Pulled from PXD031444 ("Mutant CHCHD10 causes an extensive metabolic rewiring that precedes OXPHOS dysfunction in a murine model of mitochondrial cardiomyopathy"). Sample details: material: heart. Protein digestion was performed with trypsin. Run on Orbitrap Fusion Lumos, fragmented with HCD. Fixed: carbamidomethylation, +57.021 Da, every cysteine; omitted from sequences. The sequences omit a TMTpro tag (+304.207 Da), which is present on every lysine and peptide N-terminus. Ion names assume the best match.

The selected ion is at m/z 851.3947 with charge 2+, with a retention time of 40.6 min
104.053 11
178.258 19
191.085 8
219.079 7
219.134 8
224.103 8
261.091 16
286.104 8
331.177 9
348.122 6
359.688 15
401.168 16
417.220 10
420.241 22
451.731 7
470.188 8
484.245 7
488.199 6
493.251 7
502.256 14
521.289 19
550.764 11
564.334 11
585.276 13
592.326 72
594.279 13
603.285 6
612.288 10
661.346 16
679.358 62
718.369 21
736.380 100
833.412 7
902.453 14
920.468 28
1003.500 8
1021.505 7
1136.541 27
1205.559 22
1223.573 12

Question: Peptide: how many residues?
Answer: The peptide is 14 residues long.

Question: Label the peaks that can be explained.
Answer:
ion	m/z
b5	736.380
b3	592.326
b4	679.358
b7	920.468
b9	1136.541
b10-H2O	1205.559
b1	420.241
b5-H2O	718.369
b2	521.289
int PSTD	401.168
b4-H2O	661.346
int ME	261.091
b7-H2O	902.453
b10	1223.573
immonium M	104.053
a3	564.334
b8-H2O	1003.500
y2	219.134
int SM-CO	191.085
b8	1021.505
int SM	219.079
int PSTDS	488.199
int SME	348.122

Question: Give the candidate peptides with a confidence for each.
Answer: DTASGPSTDSMELS
Confidence: near certain, 99%

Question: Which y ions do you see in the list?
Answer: y2.

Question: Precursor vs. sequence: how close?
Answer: The deviation from the calculated m/z of 851.3941 is +0.8 ppm.

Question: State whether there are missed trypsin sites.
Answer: None were missed.

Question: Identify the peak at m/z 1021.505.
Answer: m/z 1021.505 represents b8, namely the first 8 residues (DTASGPST), charge 1+.